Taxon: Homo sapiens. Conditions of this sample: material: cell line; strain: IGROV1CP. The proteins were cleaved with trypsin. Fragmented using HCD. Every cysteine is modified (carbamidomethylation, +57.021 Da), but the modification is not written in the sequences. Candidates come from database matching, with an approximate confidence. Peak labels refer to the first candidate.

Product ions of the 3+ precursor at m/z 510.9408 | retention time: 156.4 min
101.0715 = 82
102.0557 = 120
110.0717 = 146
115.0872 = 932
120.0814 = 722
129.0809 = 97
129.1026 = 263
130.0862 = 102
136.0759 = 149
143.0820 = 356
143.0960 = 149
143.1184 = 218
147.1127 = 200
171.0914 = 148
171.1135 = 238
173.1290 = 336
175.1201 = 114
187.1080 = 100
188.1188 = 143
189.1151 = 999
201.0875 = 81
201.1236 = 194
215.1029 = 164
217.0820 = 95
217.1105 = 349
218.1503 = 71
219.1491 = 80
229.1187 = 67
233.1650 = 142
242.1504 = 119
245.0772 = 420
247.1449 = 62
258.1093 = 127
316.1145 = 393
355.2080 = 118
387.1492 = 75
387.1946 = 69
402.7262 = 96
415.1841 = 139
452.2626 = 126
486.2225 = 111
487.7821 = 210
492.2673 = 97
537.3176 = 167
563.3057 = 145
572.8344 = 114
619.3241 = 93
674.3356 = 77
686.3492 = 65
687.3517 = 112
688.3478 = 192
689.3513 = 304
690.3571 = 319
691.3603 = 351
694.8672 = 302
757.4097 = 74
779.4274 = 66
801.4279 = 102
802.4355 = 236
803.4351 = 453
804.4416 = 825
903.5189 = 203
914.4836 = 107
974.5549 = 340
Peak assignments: [(147.1127, "y1"), (218.1503, "y2"), (355.2080, "y3"), (492.2673, "y4"), (563.3057, "y5"), (691.3603, "y6"), (804.4416, "y7"), (402.7262, "y7^2+"), (903.5189, "y8"), (452.2626, "y8^2+"), (974.5549, "y9"), (487.7821, "y9^2+"), (537.3176, "y10^2+"), (572.8344, "y11^2+"), (694.8672, "y13^2+"), (143.0820, "b1"), (258.1093, "b2"), (387.1492, "b3"), (129.1026, "y1-H2O"), (130.0862, "y1-NH3"), (201.1236, "y2-NH3"), (674.3356, "y6-NH3"), (686.3492, "y13-NH3^2+"), (115.0872, "a1"), (242.1504, "AVA internal"), (316.1145, "DEA internal"), (415.1841, "DEAV internal"), (101.0715, "imm(Q)"), (102.0557, "imm(E)"), (110.0717, "imm(H)")]
Candidate: (+43.01)-VDEAVAVLQAHHAK
How sure: very high, 99%
Monoisotopic mass: 1529.7950 Da
Organism: Homo sapiens
Neutral mass: 1529.801 Da